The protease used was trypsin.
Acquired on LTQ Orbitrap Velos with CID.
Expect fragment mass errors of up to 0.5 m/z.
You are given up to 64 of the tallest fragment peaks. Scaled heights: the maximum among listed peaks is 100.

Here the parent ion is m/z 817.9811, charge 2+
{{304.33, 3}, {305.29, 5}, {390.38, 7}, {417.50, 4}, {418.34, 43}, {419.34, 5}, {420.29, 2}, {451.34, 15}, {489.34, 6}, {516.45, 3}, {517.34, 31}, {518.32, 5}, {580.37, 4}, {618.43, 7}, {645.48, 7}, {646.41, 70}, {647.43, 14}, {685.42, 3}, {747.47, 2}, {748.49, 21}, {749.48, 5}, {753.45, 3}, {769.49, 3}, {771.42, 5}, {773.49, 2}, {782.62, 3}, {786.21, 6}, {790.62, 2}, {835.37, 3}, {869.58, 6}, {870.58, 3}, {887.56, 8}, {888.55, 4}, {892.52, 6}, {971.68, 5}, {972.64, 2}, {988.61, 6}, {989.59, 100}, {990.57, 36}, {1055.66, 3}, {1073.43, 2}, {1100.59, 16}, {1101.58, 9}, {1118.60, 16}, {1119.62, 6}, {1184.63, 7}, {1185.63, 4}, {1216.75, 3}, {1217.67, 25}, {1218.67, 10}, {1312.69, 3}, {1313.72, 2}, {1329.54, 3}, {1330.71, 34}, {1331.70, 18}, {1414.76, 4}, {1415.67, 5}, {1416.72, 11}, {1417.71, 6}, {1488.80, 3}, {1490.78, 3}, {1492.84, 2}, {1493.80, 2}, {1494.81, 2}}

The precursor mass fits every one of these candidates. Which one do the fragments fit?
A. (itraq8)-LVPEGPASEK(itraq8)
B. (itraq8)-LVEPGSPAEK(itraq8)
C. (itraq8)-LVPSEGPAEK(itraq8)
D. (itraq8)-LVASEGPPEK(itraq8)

Final answer: B, (itraq8)-LVEPGSPAEK(itraq8). Counting the matched b and y ions gives 10 for A, 14 for B, 10 for C and 8 for D.

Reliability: 0.99
Annotation: y7 989.59, b3 646.41, b1 418.34, y7 iso1 990.57, b2 517.34, y9 1217.67, y4 748.49, y8-18 1100.59, y8 1118.60, y1 451.34, b3 iso1 647.43, y9 iso1 1218.67, b6 887.56, a3 618.43, b9 1184.63, a1 390.38, b6-18 869.58, y6 892.52, a2 489.34, y8 iso1 1119.62, b1 iso1 419.34, y7-18 971.68, y4 iso1 749.48, b2 iso1 518.32, y2 580.37, b6 iso1 888.55, b9 iso1 1185.63, b5-18 782.62, b6-18 iso1 870.58, b8 1055.66